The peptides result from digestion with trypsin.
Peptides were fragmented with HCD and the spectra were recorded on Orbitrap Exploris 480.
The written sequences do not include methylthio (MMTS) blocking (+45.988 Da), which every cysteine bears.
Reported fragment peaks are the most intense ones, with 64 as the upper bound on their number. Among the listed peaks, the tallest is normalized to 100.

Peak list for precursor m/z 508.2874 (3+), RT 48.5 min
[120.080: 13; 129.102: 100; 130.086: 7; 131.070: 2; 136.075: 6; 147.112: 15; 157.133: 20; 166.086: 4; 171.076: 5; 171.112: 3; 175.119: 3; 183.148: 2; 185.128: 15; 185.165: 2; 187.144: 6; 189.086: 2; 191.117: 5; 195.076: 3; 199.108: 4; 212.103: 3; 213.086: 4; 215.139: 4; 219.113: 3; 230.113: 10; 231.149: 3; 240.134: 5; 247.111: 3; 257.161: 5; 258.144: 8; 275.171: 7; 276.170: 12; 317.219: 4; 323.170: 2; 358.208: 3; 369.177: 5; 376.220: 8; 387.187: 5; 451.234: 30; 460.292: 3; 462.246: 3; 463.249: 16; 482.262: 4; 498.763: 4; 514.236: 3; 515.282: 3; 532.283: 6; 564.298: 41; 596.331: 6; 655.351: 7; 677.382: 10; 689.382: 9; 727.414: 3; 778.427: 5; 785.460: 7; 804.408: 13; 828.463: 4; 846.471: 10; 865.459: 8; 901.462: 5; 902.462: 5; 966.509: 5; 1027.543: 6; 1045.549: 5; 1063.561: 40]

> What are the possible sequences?
IAFKPTSTITSTQK (confident, 99%)

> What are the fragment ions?
129.102 y1-H2O | 564.298 y5 | 1063.561 y10 | 157.133 a2 | 463.249 y4 | 147.112 y1 | 185.128 b2 | 120.080 immonium F | 276.170 internal FK | 846.471 b8 | 230.113 internal TQ | 677.382 y6 | 376.220 y3 | 258.144 y2-NH3 | 865.459 y8 | 130.086 y1-NH3 | 275.171 y2 | 187.144 internal TI-CO | 532.283 y10^2+ | 596.331 y11^2+ | 257.161 y2-H2O | 1045.549 y10-H2O | 387.187 internal PTST | 778.427 y7 | 191.117 internal AF-CO | 171.076 internal TS-H2O | 966.509 y9 | 215.139 internal TI | 828.463 b8-H2O | 199.108 internal PT | 212.103 internal TQ-H2O | 219.113 internal AF | 727.414 b7-H2O | 460.292 b4 | 358.208 y3-H2O | 171.112 internal PT-CO | 189.086 internal TS

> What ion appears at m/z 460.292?
mz=460.292; ion=b4; description=the first 4 residues (IAFK), charge 1+

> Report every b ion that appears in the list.
b2, b4 and b8.

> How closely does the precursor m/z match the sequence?
The m/z calculates to 508.2874, so the error is +0.1 ppm.